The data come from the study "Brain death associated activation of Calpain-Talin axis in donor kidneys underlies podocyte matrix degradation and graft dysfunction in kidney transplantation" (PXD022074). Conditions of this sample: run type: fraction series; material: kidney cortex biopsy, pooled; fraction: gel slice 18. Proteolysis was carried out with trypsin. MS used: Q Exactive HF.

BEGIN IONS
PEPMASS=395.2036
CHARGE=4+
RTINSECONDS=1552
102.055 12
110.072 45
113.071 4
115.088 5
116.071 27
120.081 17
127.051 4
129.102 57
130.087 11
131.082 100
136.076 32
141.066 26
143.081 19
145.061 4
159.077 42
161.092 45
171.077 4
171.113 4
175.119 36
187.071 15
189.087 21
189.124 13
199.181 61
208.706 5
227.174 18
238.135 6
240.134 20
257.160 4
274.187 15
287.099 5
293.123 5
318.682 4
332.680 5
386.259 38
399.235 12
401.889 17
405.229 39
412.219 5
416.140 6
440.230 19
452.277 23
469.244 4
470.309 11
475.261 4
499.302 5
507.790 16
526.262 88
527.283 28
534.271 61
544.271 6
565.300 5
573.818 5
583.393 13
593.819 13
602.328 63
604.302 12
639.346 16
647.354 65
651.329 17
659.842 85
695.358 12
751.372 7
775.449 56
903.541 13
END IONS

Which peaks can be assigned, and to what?
y_1 +R (175.119), y_2 +V (274.187), y_3 +M (405.229), y_4 +E (534.271), y_5 +I (647.354), y_6 +K (775.449), y_7 +K (903.541), y_7^2+ (452.277), y_9^2+ +NE (573.818), y_10^2+ +G (602.328), y_10^3+ (401.889), y_11^2+ +D (659.842), y_11^3+ (440.230), y_12^2+ +A (695.358), b_2 +TS (189.087), y_2-NH3 (257.160), y_8-H2O^2+ (507.790), y_9-NH3^2+ (565.300), y_10-NH3^2+ (593.819), y_11-NH3^2+ (651.329), b_2-H2O (171.077), a_2 (161.092), internal-SA-CO (131.082), internal-SA-H2O (141.066), internal-SA (159.077), internal-AD (187.071), internal-DGN (287.099), internal-DGNE (416.140), imm. E (102.055)

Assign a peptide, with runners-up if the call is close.
TSADGNEKKIEMVR 99%